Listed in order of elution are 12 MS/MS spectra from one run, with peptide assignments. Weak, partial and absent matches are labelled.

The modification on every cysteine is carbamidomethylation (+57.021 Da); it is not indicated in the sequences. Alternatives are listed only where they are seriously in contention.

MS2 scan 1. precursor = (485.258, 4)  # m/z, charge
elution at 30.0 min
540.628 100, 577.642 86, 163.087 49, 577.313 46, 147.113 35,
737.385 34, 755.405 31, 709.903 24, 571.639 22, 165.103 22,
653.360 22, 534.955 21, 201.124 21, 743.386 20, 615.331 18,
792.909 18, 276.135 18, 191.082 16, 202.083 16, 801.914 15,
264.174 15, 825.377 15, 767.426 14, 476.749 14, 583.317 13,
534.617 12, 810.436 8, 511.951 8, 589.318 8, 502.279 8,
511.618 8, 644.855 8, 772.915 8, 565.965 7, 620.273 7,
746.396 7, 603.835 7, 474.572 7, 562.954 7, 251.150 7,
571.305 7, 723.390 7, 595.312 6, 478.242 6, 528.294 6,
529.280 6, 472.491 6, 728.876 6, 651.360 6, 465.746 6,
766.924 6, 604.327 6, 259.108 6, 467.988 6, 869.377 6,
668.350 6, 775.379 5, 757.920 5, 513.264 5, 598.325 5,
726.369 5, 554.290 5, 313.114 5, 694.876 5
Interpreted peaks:
540.628	y14 3+
163.087	a1
147.113	y1
709.903	y12 2+
653.360	y11 2+
191.082	b1
583.317	y15 3+
810.436	y14 2+
511.951	y13 3+ isotope
511.618	y13 3+
595.312	y10-NH3 2+
766.924	y13 2+
757.920	y13-H2O 2+
554.290	y9 2+
Top candidate: (+43.01)-FQSNLVVHRRSHTGEK
How sure: very high, 99%

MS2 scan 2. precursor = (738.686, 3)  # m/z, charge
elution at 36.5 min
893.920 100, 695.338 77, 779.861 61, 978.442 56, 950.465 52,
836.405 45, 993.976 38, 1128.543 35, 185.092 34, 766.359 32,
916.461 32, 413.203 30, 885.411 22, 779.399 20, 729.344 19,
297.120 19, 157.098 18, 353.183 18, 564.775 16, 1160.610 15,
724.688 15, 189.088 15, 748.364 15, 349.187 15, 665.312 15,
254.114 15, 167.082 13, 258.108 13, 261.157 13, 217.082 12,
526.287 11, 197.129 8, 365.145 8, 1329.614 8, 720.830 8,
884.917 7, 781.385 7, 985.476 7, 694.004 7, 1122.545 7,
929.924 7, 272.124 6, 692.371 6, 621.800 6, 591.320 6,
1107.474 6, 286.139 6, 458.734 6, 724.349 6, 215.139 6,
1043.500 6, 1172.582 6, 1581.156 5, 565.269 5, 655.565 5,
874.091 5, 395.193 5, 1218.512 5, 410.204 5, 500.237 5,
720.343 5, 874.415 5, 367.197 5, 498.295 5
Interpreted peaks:
893.920	y16 2+
695.338	y19 3+
779.861	y14 2+
950.465	y17 2+
836.405	y15 2+
993.976	y18 2+
1128.543	y10
185.092	PS internal
916.461	y8
413.203	PSID internal
885.411	y16-NH3 2+
779.399	y7
729.344	y13 2+
297.120	b3-H2O
157.098	PS-CO internal
564.775	y10 2+
665.312	y12 2+
167.082	PS-H2O internal
526.287	PSIDL internal
197.129	LT-H2O internal
1329.614	y12
720.830	y13-NH3 2+
884.917	y16-H2O 2+
985.476	y18-NH3 2+
692.371	y6
621.800	y11 2+
458.734	y8 2+
215.139	LT internal
410.204	b4-H2O
720.343	y13-H2O 2+
Top candidate: (+43.01)-SPSIDLTQSNPDHSSSRSQK
How sure: very high, 99%

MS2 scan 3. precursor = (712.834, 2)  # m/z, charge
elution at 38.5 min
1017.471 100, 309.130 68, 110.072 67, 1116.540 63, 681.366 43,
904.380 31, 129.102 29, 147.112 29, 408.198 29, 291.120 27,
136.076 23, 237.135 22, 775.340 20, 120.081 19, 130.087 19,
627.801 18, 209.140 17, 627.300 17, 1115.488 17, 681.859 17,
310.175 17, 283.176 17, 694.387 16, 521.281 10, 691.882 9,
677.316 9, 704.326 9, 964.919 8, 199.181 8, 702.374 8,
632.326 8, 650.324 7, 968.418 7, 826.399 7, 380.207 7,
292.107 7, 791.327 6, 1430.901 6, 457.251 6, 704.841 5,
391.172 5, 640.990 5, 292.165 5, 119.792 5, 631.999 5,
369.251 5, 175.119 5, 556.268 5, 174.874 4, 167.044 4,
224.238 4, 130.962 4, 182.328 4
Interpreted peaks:
1017.471	y8
309.130	b3
110.072	imm H
1116.540	y9
904.380	y7
129.102	y1-H2O
147.112	y1
408.198	b4
291.120	b3-H2O
136.076	imm Y
237.135	HV internal
775.340	y6
120.081	imm F
130.087	y1-NH3
627.801	y10 2+ isotope
209.140	HV-CO internal
627.300	y10 2+
1115.488	b10
310.175	y2
521.281	b5
704.326	precursor-NH3 2+
650.324	b6
968.418	b9
292.107	b3-NH3
391.172	b4-NH3
292.165	y2-H2O
Top candidate: NGHVLESCAFYK
How sure: very high, 99%

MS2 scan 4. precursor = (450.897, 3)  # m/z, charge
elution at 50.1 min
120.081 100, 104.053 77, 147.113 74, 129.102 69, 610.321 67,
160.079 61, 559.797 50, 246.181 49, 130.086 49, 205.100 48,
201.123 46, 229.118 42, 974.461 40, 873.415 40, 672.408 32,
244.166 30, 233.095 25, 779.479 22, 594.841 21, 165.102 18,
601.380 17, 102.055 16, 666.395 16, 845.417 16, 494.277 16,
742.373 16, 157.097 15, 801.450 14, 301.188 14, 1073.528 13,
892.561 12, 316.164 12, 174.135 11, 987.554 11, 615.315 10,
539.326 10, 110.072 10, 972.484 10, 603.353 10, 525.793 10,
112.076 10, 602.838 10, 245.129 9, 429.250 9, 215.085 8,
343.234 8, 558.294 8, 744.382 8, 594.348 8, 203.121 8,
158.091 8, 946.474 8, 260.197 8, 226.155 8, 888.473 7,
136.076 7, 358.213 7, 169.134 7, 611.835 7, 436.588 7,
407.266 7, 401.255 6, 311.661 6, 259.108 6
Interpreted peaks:
104.053	imm M
147.113	y1
129.102	y1-H2O
610.321	y10 2+
559.797	y9 2+
246.181	y2
130.086	y1-NH3
205.100	a2
233.095	b2
102.055	imm E
494.277	y8 2+
987.554	y8
215.085	b2-H2O
888.473	y7
Top candidate: MTMVDRIEEVK
How sure: very high, 99%

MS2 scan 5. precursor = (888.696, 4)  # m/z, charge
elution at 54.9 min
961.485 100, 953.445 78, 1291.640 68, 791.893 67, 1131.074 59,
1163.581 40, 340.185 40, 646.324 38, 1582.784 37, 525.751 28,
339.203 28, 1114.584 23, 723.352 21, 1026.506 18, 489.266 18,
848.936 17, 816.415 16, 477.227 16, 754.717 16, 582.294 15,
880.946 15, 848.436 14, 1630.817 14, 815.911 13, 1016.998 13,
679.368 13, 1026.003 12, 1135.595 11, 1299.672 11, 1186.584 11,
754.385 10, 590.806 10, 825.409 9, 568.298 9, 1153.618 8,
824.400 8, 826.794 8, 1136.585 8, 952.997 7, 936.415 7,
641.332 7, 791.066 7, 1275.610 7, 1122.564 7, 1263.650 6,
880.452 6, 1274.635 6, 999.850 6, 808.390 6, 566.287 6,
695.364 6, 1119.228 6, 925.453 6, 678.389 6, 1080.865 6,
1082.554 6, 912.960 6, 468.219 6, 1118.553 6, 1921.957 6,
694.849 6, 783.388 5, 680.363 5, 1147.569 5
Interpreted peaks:
961.485	y19 2+
953.445	b8
1291.640	b11
791.893	y16 2+
1131.074	y22 2+
1163.581	b10
340.185	EPI internal
646.324	b11 2+
1582.784	y16
525.751	b9 2+
339.203	PIQ internal
1114.584	y11
723.352	b6
1026.506	y20 2+ isotope
489.266	y5
848.936	y17 2+ isotope
816.415	b14 2+ isotope
477.227	b8 2+
754.717	y22 3+ isotope
582.294	b10 2+
848.436	y17 2+
1630.817	b14
815.911	b14 2+
1016.998	y20-H2O 2+
679.368	PLEPEL internal
1026.003	y20 2+
1299.672	y13
1186.584	y23-NH3 2+
754.385	y22 3+
824.400	b7
936.415	b8-NH3
1122.564	y22-NH3 2+
1263.650	a11
925.453	a8
1082.554	y21 2+
912.960	y18 2+
468.219	b8-H2O 2+
1118.553	b20-NH3 2+
1921.957	y19
694.849	b12 2+
783.388	y16-NH3 2+
Top candidate: (+43.01)-ERGHTVTEPIQPLEPELPGEGQPEARATPGSTK
How sure: high, 90%

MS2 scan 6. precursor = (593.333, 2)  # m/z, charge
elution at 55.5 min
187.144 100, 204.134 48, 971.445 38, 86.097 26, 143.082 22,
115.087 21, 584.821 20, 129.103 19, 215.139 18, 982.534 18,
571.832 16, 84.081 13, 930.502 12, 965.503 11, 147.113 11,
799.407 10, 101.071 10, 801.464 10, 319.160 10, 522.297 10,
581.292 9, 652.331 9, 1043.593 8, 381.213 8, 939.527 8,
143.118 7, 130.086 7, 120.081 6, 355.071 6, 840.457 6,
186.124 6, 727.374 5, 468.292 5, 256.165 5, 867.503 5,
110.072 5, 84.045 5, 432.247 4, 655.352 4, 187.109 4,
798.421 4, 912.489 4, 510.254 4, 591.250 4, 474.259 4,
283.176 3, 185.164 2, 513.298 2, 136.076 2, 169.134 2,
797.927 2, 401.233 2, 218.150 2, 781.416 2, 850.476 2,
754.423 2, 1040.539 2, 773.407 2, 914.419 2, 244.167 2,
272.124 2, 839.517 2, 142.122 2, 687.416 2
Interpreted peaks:
204.134	y2
86.097	imm L/I
143.082	b1
115.087	a1
584.821	precursor-NH3 2+
129.103	y1-H2O
982.534	b8
84.081	imm K-NH3
930.502	y8
965.503	b8-NH3
147.113	y1
801.464	y7
319.160	y3
522.297	y9 2+
1043.593	y9
130.086	y1-NH3
186.124	y2-H2O
256.165	b2
867.503	b7
84.045	imm E-H2O
432.247	y4
655.352	b5
187.109	y2-NH3
912.489	y8-H2O
513.298	y5-H2O
401.233	y7 2+
850.476	b7-NH3
754.423	b6
839.517	a7
687.416	y6
Top candidate: (+43.01)-VLENRVLDGK
How sure: very high, 99%

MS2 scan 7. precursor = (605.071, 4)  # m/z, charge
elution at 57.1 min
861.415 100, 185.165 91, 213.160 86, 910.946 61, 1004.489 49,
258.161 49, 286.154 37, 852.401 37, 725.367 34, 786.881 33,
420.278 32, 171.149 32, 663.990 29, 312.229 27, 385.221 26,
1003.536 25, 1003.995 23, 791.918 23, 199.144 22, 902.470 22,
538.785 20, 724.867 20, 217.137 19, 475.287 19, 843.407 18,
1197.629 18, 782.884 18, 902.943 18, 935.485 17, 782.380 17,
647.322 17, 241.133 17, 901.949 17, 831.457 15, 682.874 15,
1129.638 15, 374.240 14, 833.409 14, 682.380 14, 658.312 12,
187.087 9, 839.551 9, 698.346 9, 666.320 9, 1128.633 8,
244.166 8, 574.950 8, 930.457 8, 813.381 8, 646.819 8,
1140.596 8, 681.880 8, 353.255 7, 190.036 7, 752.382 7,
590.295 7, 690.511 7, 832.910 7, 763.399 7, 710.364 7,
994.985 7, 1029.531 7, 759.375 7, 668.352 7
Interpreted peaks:
861.415	y17 2+
185.165	a2
213.160	b2
910.946	y18 2+
1004.489	y19 2+ isotope
258.161	VW-CO internal
286.154	VW internal
852.401	y17-H2O 2+
725.367	y14 2+ isotope
171.149	VV-CO internal
312.229	b3
385.221	VVW internal
1003.536	y10
1003.995	y19 2+
199.144	VV internal
724.867	y14 2+
475.287	y5
1197.629	y12
782.884	y15 2+ isotope
782.380	y15 2+
901.949	y18-H2O 2+
831.457	y8
374.240	y4
1140.596	y11
832.910	y16 2+
994.985	y19-H2O 2+
Top candidate: IVVVWVGTN(+0.98)NHGHTAEQVTGGIK
How sure: moderate, 80%
Alternatives: IVVVWVGTNN(+0.98)HGHTAEQVTGGIK - very low, 20%

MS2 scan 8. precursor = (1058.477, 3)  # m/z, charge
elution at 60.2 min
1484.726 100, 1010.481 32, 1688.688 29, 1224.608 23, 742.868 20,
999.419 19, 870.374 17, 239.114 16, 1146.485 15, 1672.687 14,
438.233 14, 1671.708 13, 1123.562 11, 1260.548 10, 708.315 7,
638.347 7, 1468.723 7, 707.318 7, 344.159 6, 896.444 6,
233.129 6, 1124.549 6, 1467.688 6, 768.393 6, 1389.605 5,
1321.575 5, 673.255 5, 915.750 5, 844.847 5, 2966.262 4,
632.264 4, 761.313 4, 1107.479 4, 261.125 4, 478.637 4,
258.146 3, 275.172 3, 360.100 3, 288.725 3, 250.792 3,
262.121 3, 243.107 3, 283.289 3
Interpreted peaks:
1484.726	y12
1010.481	y8
1688.688	b15
1224.608	y10
742.868	y12 2+
999.419	b9
870.374	b8
239.114	b2
1146.485	b10
438.233	y3
1123.562	y9
708.315	b7 isotope
638.347	y5
707.318	b7
896.444	y7
233.129	PY-CO internal
1467.688	y12-NH3
844.847	b15 2+
632.264	PGDQAY internal
261.125	PY internal
258.146	y2-NH3
275.172	y2
243.107	NQ internal
Top candidate: THPGDQAYEFNQNGEPYTLNEESLYQK with an M+1 precursor
How sure: high, 90%

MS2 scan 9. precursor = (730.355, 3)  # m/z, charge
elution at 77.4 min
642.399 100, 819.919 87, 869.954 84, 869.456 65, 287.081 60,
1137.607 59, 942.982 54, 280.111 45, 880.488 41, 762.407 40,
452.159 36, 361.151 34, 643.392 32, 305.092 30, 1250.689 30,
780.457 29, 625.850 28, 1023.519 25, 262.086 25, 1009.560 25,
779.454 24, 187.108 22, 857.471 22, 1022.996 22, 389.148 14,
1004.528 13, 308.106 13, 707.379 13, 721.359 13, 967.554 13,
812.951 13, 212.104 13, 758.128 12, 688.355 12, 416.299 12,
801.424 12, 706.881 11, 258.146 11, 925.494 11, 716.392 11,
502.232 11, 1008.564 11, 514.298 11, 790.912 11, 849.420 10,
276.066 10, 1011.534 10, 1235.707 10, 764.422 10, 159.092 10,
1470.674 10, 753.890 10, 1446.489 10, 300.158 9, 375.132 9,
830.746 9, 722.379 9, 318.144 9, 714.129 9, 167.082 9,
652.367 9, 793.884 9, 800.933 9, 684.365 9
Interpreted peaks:
642.399	y5
819.919	y13 2+
869.954	y14 2+ isotope
869.456	y14 2+
287.081	b2-H2O
1137.607	y9
942.982	y15 2+
280.111	CF-CO internal
880.488	y7
762.407	y12 2+
452.159	b3
305.092	b2
1250.689	y10
625.850	y10 2+
779.454	y6
1022.996	y16 2+
389.148	DCL internal
308.106	CF internal
416.299	y3
502.232	DCLI internal
1008.564	y8
276.066	DC internal
753.890	y12-NH3 2+
375.132	VDC internal
Top candidate: (+43.01)-TCFVDCLIEQTHPEIRK
How sure: very high, 99%

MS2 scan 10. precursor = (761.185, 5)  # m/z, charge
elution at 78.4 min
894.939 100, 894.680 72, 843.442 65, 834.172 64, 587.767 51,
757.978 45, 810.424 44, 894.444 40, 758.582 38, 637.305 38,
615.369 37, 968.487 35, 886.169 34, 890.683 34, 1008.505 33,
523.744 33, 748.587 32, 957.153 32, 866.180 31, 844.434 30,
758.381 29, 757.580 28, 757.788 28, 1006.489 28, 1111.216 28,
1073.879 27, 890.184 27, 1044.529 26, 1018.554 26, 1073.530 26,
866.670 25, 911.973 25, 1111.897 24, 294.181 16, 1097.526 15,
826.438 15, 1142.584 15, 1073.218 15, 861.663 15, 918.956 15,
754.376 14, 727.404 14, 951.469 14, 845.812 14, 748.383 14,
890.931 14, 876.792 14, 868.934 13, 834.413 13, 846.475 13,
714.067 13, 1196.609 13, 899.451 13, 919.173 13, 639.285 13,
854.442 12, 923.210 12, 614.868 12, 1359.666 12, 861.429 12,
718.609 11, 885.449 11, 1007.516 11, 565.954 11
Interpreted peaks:
968.487	y7
757.580	precursor-NH3 5+
1111.216	y28 3+
294.181	y2
1097.526	y8
1073.218	y27 3+
951.469	b17 2+
834.413	b7
1196.609	y9
854.442	y6
1359.666	y10
885.449	b16-NH3 2+
Top candidate: LLNENSYVPREAGSQKDENLALYVENQFREFK with an M+1 precursor
How sure: moderate, 80%

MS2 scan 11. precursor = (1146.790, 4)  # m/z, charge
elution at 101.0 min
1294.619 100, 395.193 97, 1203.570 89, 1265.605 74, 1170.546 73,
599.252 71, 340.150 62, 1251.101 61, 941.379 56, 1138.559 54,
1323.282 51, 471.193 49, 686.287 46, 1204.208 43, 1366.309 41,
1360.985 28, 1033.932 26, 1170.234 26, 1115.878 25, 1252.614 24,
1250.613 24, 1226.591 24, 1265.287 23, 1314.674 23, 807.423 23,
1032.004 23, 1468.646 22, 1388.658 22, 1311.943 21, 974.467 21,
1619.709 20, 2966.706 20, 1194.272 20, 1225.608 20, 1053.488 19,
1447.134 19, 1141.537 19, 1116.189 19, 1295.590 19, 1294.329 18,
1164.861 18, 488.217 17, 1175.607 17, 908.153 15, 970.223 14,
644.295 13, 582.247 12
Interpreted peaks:
599.252	b5-NH3
340.150	b3-NH3
1138.559	y9
1323.282	y33 3+
471.193	b4-NH3
686.287	b6-NH3
1033.932	b17-NH3 2+
1170.234	y29 3+
1115.878	y28 3+
1252.614	b21-H2O 2+
1250.613	y21 2+
1265.287	y31 3+
1468.646	b12
1388.658	y11
974.467	y16 2+
1225.608	y10
488.217	b4
Top candidate: QLDMQSSWVYETGRLCEPEVLNSLEETYSPFFRNNSEK with an M+1 precursor
How sure: high, 85%
Alternatives: QLDMQSSWVYETGRLCEPEVLN(+0.98)SLEETYSPFFRNNSEK - very low, 5%

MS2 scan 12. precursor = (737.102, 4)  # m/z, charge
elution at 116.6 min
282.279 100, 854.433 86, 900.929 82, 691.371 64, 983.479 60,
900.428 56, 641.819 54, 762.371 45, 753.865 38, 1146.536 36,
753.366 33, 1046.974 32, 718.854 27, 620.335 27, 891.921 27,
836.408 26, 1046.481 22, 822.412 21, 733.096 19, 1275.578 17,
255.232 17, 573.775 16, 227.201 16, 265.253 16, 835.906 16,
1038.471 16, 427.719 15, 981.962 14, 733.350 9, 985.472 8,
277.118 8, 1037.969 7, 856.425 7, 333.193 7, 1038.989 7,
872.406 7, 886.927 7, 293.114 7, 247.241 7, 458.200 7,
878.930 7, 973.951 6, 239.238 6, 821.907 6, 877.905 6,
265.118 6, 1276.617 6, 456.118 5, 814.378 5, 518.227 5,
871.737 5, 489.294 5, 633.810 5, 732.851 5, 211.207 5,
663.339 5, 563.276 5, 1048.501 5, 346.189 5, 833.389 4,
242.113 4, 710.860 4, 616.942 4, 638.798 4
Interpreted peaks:
854.433	y6
900.929	b15 2+ isotope
691.371	y5
983.479	y7
900.428	b15 2+
641.819	b10 2+
762.371	b13 2+
753.865	b13-NH3 2+
1146.536	y8
753.366	b13-H2O 2+
1046.974	b17 2+ isotope
718.854	b12 2+
620.335	y4
891.921	b15-NH3 2+
836.408	b14 2+ isotope
1046.481	b17 2+
1275.578	y9
573.775	y8 2+
835.906	b14 2+
1038.471	b17-NH3 2+ isotope
427.719	y6 2+
981.962	b16 2+
277.118	FE internal
1037.969	b17-NH3 2+
333.193	y2
293.114	EY internal
458.200	b3
265.118	EY-CO internal
518.227	PGSFE internal
871.737	b21 3+
489.294	y3
732.851	precursor-NH3 4+
346.189	y5 2+
242.113	PGS internal
Top candidate: (+43.01)-EREQPPRFAQPGSFEYEYAMRWK
How sure: very high, 99%

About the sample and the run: Sample species: Homo sapiens. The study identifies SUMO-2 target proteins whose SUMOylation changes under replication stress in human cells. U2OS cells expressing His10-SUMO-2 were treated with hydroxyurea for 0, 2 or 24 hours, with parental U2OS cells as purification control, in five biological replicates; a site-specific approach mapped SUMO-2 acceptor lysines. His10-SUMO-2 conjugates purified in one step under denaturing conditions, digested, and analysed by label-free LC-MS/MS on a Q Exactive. Enzymatic digestion was performed using trypsin. The spectra were recorded with HCD fragmentation.